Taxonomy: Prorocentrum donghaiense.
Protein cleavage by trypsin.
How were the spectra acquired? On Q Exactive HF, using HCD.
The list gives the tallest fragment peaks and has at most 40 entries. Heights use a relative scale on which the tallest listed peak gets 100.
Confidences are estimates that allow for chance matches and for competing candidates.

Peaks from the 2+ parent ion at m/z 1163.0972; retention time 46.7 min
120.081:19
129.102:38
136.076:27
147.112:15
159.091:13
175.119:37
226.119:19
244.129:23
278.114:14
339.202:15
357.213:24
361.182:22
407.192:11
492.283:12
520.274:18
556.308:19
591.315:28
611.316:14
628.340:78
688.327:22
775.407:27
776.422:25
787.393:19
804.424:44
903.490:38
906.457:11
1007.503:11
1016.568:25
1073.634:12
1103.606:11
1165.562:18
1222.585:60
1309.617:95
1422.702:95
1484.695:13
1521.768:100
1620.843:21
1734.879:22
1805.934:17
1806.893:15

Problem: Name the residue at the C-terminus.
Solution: R = arginine.

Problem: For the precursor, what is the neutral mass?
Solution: It is 2324.180 Da, since (m/z − 1.00728) × 2 gives that value.

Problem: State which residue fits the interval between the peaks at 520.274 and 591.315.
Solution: The observed gap, 71.041, agrees with the residue mass of alanine (A), 71.037.

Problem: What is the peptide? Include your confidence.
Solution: {"KDLYANVVLSGGTTMFPGIGER": 0.99}

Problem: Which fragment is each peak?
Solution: 175.119 [y1]; 361.182 [y3]; 628.340 [y6]; 775.407 [y7]; 906.457 [y8]; 1007.503 [y9]; 1165.562 [y11]; 1222.585 [y12]; 1309.617 [y13]; 1422.702 [y14]; 1521.768 [y15]; 1620.843 [y16]; 1734.879 [y17]; 1805.934 [y18]; 244.129 [b2]; 357.213 [b3]; 520.274 [b4]; 591.315 [b5]; 804.424 [b7]; 903.490 [b8]; 1016.568 [b9]; 1103.606 [b10]; 611.316 [y6-NH3]; 226.119 [b2-H2O]; 339.202 [b3-H2O]; 688.327 [b6-NH3]; 787.393 [b7-NH3]; 492.283 [a4]; 120.081 [immonium F]; 136.076 [immonium Y]

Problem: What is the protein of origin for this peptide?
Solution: Actin (PCOR1329_LOCUS33232, A0ABN9SWE4, Prorocentrum cordatum), residues 501 to 522; number of other genes with the same peptide: 8.

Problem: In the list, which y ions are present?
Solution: y1, y3, y6, y7, y8, y9, y11, y12, y13, y14, y15, y16, y17 and y18.

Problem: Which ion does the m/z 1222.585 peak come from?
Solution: That's y12 at m/z 1222.585, in other words the last 12 residues (GGTTMFPGIGER), charge 1+.

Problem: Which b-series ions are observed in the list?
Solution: b2, b3, b4, b5, b7, b8, b9 and b10.